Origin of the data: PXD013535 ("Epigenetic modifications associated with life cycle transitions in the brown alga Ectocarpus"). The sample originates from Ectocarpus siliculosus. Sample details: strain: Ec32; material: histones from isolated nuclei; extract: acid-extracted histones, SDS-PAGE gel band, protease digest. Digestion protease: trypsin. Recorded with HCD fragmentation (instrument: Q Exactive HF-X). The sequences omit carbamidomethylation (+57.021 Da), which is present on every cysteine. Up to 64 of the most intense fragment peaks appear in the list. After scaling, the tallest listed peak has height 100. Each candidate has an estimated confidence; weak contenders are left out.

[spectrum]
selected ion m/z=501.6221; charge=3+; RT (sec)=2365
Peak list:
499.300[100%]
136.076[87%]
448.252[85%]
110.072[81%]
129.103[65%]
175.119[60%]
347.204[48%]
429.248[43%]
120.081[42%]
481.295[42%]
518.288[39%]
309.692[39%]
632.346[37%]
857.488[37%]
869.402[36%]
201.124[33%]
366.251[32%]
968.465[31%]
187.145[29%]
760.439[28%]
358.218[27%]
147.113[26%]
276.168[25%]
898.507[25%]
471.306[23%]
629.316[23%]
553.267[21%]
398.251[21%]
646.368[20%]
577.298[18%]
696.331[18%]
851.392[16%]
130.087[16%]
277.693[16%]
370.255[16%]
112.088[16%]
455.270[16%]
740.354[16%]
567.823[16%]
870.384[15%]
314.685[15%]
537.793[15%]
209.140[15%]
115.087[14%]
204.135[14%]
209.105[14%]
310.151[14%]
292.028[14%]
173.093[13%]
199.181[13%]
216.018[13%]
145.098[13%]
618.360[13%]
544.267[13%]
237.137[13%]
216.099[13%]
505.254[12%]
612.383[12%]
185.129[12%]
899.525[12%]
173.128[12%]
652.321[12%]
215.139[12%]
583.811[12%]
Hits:
  RKM(+15.99)TLPPQLAFGK: 0.90
Explained intensity: 20%; Cleavages seen: 4 of 12; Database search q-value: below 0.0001; Protein: peptidylprolyl isomerase (FKB9, D8LJL8); Species: Ectocarpus siliculosus; Order taken from the database: R1-L5, P7-F11
Ion assignments:
147.113 y1
204.135 y2
760.439 y7
857.488 y8
429.248 y8(2+)
646.368 b5
129.103 y1-H2O
130.087 y1-NH3
314.685 b5-H2O(2+)
567.823 b10-H2O(2+)
112.088 immonium R-NH3
120.081 immonium F